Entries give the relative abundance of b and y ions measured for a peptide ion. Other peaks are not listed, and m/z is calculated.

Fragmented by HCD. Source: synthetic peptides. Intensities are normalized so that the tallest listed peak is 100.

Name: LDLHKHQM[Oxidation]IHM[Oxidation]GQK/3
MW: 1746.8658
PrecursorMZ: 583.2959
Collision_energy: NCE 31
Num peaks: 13
147.11 66 y1
229.12 57 b2
332.19 18 y3
502.74 25 y8++
571.27 44 y9++
616.29 34 y5
635.31 84 y10++
635.33 84 b10++
703.84 100 y11++
729.37 23 y6
760.38 28 y12++
801.39 28 b13++
817.90 54 y13++

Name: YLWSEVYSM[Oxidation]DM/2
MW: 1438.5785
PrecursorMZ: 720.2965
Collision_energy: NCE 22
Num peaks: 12
150.06 12 y1
265.09 31 y2
277.15 15 b2
412.12 24 y3
463.23 16 b3
499.15 93 y4
662.22 100 y5
679.31 27 b5
761.28 17 y6
778.38 53 b6
941.44 34 b7
1163.44 17 y9

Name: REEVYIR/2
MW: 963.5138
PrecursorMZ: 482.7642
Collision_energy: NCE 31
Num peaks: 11
175.12 100 y1
286.15 6 b2
288.20 4 y2
415.19 18 b3
451.27 7 y3
514.26 32 b4
550.33 22 y4
677.33 76 b5
679.38 25 y5
790.41 48 b6
808.42 41 y6

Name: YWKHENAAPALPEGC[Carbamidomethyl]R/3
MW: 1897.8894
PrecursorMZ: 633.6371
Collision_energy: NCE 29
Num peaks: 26
175.12 7 y1
309.64 26 y5++
350.15 4 b2
366.18 4 y6++
392.17 10 y3
429.70 3 b6++
450.22 20 y8++
465.22 7 b7++
500.74 18 b8++
521.21 8 y4
549.26 8 b9++
584.78 20 b10++
615.30 8 b4
618.27 100 y5
641.32 11 b11++
731.35 16 y6
744.35 4 b5
775.38 4 y14++
802.39 13 y7
858.39 4 b6
899.44 59 y8
929.43 4 b7
970.48 3 y9
1000.46 19 b8
1168.55 5 b10
1281.64 4 b11

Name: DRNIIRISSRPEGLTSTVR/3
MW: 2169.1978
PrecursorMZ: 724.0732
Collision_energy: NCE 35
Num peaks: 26
175.12 100 y1
272.14 8 b2
274.19 5 y2
375.24 2 y3
384.73 4 b6++
386.18 5 b3
462.27 4 y4
480.26 8 y9++
484.79 1 b8++
499.26 4 b4
558.31 6 y10++
563.31 6 y5
601.83 7 y11++
606.35 13 b10++
612.35 4 b5
645.34 7 y12++
676.40 5 y6
701.89 15 y13++
719.40 9 b12++
733.42 21 y7
768.45 2 b6
836.48 5 y15++
893.02 4 y16++
950.04 8 y17++
959.52 33 y9
998.55 6 b18++

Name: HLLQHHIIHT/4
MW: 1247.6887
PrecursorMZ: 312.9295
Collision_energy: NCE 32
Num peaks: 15
120.07 12 y1
251.15 100 b2
253.14 1 y6+++
257.12 22 y2
310.68 4 y5++
364.23 20 b3
370.21 17 y3
379.21 3 y6++
383.71 8 b6++
440.25 1 b7++
483.29 4 y4
492.29 4 b4
620.35 4 y5
629.35 13 b5
766.41 2 b6

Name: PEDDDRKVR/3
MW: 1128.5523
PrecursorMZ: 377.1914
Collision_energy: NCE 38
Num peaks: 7
175.12 100 y1
274.19 22 y2
279.70 41 y4++
337.21 71 y5++
394.72 40 y6++
402.28 25 y3
516.76 30 y8++

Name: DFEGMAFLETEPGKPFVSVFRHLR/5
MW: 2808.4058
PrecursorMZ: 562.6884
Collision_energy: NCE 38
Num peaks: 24
175.12 15 y1
263.10 11 b2
288.20 2 y2
392.15 4 b3
419.91 4 y10+++
425.26 5 y3
449.17 9 b4
457.77 4 y7++
462.61 2 y11+++
507.30 5 y8++
513.97 21 y13+++
580.21 4 b5
580.84 8 y9++
629.36 100 y10++
651.24 6 b6
671.37 2 y17+++
693.41 6 y11++
721.92 23 y12++
770.45 77 y13++
798.31 3 b7
834.97 5 y14++
885.49 11 y15++
950.02 4 y16++
1257.72 3 y10